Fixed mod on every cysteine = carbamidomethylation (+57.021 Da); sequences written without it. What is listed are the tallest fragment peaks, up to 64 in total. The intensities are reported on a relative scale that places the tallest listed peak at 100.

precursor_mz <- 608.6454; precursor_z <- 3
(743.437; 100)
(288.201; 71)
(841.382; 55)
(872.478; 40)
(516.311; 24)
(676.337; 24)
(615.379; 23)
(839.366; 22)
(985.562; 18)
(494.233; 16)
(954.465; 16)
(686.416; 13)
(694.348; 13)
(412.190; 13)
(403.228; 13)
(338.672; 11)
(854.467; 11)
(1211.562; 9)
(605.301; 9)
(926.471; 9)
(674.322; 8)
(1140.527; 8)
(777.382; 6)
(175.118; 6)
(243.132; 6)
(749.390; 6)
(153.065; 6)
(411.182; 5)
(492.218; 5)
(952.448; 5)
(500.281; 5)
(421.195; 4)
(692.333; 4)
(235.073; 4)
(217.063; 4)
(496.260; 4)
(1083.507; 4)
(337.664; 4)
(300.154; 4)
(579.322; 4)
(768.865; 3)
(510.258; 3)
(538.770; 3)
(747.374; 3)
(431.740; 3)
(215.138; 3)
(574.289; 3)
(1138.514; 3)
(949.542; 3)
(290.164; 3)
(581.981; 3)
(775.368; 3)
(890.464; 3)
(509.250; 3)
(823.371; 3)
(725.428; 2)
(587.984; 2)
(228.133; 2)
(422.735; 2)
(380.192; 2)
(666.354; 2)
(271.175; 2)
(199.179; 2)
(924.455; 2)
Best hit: ERAEISMLEGAVLDIR and a sodium ion in place of a proton (+21.982 Da), position not fixed by the fragments (0.90)
Taxon: Schistosoma japonicum
Ion assignments: 175.12 = y1+ | 215.14 = EI-CO internal | 228.13 = GAV internal | 243.13 = EI internal | 271.18 = y2-NH3+ | 288.20 = y2+ | 300.15 = LEG internal | 403.23 = y3+ | 411.18 = b7-H2O++ | 516.31 = y4+ | 615.38 = y5+ | 686.42 = y6+ | 725.43 = y7-H2O+ | 743.44 = y7+ | 768.87 = b14++ | 839.37 = b7+ | 854.47 = y8-H2O+ | 872.48 = y8+ | 924.46 = a8+ | 952.45 = b8+ | 985.56 = y9+ | 1138.51 = b10+

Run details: The origin of the sample is Mus musculus. The sample: material: neutrophils; treatment: fMLP; bait GST-Rac1-G15A; extract: GST-Rac1-G15A pull-down, high-pH reversed-phase fractions. Digest: trypsin. Note that the data were acquired on Orbitrap Fusion Lumos with HCD fragmentation.